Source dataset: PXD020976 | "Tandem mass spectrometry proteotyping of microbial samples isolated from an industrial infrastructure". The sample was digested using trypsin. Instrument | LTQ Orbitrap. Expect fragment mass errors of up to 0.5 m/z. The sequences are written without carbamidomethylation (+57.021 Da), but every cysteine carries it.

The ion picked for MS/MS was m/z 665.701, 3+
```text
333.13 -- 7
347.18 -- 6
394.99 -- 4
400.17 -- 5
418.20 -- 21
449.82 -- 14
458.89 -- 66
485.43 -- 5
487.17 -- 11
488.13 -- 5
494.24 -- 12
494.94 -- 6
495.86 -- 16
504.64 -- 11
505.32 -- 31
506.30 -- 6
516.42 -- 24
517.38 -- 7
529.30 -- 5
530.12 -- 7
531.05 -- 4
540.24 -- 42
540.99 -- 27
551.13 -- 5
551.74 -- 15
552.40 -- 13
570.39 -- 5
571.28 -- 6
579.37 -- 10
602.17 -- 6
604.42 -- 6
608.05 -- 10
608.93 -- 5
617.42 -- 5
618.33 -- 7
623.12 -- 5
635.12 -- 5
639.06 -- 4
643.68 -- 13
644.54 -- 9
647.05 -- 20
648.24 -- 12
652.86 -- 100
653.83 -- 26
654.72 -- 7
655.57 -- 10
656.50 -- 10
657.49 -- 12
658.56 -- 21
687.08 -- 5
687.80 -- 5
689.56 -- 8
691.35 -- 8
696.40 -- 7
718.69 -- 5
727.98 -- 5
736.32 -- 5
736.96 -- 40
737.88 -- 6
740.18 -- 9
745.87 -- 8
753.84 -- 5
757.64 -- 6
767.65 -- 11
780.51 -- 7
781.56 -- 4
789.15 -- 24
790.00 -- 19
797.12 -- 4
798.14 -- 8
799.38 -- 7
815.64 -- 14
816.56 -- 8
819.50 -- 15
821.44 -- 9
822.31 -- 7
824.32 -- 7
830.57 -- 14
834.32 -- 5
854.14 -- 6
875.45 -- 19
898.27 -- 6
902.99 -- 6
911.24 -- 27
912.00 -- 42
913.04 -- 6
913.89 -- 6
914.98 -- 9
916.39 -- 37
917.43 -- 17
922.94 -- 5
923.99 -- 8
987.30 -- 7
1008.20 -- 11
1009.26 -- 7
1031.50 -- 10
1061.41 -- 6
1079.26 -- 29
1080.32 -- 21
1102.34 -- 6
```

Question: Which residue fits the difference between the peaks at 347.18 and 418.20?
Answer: The interval measures 71.02 and matches alanine (A), residue mass 71.04.

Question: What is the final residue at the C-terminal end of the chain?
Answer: Residue: arginine (R).

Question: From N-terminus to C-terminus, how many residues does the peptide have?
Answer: A total of 21 residues.

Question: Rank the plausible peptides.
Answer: IGIQEPLGTVAPGASVSATAR [0.99]

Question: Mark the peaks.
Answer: 347.18 [y3] | 418.20 [y4] | 458.89 [y10++] | 487.17 [y5-H2O] | 488.13 [y5-H2O 13C] | 494.24 [y11++] | 495.86 [b10-H2O++] | 504.64 [b10++] | 505.32 [y5] | 506.30 [y5 13C] | 540.24 [b11++] | 604.42 [y6] | 652.86 [b14++] | 691.35 [y7] | 727.98 [y16++] | 736.96 [b16-H2O++] | 745.87 [b16++] | 819.50 [y9] | 875.45 [b19++] | 911.24 [b20++] | 916.39 [y10] | 917.43 [y10 13C]